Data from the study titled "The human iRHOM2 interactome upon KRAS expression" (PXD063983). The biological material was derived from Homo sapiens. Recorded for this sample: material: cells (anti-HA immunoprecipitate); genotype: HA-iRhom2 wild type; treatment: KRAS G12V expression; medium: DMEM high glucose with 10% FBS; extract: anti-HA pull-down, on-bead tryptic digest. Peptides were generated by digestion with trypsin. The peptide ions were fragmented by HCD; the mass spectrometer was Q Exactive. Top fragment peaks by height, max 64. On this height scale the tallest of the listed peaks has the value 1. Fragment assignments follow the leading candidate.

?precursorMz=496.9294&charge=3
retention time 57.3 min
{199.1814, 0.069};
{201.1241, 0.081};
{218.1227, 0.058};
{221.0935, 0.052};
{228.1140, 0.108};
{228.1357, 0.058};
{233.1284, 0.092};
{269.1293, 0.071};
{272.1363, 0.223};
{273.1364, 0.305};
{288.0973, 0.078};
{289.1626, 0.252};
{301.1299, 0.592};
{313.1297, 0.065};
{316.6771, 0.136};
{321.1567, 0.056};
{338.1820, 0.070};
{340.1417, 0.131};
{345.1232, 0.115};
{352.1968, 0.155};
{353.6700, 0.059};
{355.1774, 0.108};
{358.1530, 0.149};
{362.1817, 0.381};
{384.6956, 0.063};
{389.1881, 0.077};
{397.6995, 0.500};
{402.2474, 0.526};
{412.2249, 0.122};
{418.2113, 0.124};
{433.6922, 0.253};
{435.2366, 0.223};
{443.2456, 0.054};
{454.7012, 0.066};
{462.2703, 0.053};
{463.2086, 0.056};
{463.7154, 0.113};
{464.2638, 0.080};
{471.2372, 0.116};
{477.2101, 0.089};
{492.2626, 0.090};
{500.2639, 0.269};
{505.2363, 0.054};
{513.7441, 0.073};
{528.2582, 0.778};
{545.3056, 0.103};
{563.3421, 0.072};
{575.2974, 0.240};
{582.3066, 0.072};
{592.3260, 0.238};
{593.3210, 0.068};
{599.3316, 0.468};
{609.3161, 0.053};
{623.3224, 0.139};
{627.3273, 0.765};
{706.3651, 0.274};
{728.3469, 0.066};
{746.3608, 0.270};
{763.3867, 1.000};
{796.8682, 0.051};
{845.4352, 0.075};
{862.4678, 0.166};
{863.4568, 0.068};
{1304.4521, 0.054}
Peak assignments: 289.1626 y2; 402.2474 y3; 592.3260 y4; 706.3651 y5; 763.3867 y6; 301.1299 b2; 358.1530 b3; 471.2372 b4; 528.2582 b5; 627.3273 b6; 272.1363 y2-NH3; 575.2974 y4-NH3; 746.3608 y6-NH3; 845.4352 y7-NH3; 340.1417 b3-H2O; 609.3161 b6-H2O; 273.1364 a2; 500.2639 a5; 599.3316 a6; 221.0935 YG internal; 228.1357 LN internal; 418.2113 NW(+3.99)L internal
Match: HYGLGVVGNW(+3.99)LNR
P(correct): 0.90
Alternatives: -
Modified residues: oxidation to kynurenine on W10 | Chemical formula: C67H101N21O18 | Bond coverage: 10 of 12 | Protein match: Inactive rhomboid protein 2 (RHBDF2, Q6PJF5) | Location: 368-380 | Protein's organism: Homo sapiens